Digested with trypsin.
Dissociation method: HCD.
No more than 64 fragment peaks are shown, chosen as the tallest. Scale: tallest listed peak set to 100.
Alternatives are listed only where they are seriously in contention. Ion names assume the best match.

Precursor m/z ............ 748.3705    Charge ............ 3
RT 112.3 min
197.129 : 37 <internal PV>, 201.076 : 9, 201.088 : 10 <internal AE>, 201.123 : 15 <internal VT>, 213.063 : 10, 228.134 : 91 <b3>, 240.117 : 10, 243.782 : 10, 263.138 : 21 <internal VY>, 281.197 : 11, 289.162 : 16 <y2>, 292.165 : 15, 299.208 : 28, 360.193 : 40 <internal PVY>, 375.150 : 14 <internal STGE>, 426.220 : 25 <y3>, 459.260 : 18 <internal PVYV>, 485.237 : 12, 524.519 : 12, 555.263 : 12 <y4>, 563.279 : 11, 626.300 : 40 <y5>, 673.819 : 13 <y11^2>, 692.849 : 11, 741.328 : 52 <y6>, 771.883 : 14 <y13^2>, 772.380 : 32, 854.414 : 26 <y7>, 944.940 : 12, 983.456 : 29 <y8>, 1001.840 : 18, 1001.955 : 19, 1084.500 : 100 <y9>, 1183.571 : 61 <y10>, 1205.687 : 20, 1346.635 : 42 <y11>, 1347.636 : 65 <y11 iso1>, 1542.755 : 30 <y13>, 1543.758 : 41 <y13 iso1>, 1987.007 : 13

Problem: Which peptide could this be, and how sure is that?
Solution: GLGVSTGEPVYVTEIDAEHNR [99%]

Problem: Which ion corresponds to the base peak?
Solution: The signal at m/z 1084.500 is annotated y9: the last 9 residues (TEIDAEHNR), charge 1+.

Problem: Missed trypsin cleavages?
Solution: No missed cleavages.